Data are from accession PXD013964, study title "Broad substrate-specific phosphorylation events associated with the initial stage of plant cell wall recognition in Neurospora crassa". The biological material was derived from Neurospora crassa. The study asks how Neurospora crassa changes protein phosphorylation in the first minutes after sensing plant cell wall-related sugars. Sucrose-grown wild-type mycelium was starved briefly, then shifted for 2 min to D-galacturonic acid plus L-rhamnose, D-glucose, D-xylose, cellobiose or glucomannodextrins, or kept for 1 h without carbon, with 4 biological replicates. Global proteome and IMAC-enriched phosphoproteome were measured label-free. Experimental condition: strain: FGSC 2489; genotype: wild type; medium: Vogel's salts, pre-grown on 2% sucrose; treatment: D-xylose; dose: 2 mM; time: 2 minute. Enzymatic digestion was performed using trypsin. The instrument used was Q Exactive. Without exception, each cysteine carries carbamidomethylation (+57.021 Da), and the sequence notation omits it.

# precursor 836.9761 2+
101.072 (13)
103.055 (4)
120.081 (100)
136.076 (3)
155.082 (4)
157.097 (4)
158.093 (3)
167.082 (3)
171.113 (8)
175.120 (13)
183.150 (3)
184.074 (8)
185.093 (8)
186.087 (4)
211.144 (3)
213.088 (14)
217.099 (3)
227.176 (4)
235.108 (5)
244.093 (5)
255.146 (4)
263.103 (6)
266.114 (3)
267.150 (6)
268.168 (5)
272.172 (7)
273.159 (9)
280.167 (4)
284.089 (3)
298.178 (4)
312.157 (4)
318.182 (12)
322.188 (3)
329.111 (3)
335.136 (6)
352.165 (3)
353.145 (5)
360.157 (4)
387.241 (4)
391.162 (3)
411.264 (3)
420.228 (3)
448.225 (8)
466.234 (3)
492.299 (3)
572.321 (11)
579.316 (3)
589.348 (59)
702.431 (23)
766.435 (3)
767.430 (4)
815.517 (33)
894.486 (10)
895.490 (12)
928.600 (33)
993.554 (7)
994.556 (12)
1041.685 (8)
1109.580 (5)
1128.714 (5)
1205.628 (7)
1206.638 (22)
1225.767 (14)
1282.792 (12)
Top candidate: FDQGPSLLLLPGLFR 0.99
Chemical formula: C80H125N19O20; Calculated monoisotopic mass: 1671.9348 Da; Precursor mass error: +1.7 ppm; Intensity explained: 69%; Bond coverage: 12 of 14; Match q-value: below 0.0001; Organism: Neurospora crassa
Assignments: immonium F (120.08) | y5 (589.35) | y8 (928.60) | y7 (815.52) | y6 (702.43) | y11 (1225.77) | y1 (175.12) | immonium Q (101.07) | GLF internal (318.18) | y12 (1282.79) | y5-NH3 (572.32) | y9 (1041.69) | GL internal (171.11) | PS internal (185.09) | b2 (263.10) | LPG internal (268.17) | DQ internal (244.09) | y10 (1128.71) | a2 (235.11) | PS-CO internal (157.10) | PSL internal (298.18) | GP internal (155.08) | QG internal (186.09) | PSL-H2O internal (280.17) | LL internal (227.18) | PSLL internal (411.26) | LP internal (211.14) | y2 (322.19) | LP-CO internal (183.15) | y4 (492.30) | PS-H2O internal (167.08) | b3 (391.16) | y1-NH3 (158.09)